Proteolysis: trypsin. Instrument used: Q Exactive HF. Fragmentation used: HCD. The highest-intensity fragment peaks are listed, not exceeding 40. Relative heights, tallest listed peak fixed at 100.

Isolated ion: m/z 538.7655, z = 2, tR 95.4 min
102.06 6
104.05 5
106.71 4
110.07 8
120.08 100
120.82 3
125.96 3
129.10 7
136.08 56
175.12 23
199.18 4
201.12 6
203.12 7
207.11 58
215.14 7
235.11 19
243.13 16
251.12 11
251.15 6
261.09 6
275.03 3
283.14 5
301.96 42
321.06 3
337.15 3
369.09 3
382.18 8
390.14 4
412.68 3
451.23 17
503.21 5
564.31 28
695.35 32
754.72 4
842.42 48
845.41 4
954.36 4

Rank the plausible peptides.
AYFMIFER
Assignment confidence: 0.99

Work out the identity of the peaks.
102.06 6 E immonium
104.05 5 M immonium
106.71 4 ?
110.07 8 ?
120.08 100 F immonium
120.82 3 ?
125.96 3 ?
129.10 7 ?
136.08 56 Y immonium
175.12 23 y1
199.18 4 ?
201.12 6 ?
203.12 7 ?
207.11 58 a2
215.14 7 ?
235.11 19 b2
243.13 16 ?
251.12 11 ?
251.15 6 ?
261.09 6 ?
275.03 3 ?
283.14 5 ?
301.96 42 ?
321.06 3 ?
337.15 3 ?
369.09 3 ?
382.18 8 b3
390.14 4 ?
412.68 3 ?
451.23 17 y3
503.21 5 ?
564.31 28 y4
695.35 32 y5
754.72 4 ?
842.42 48 y6
845.41 4 ?
954.36 4 ?

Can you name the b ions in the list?
b2 and b3.

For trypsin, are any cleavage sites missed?
No missed sites.

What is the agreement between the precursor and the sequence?
A theoretical m/z of 538.7653 puts the error at +0.3 ppm.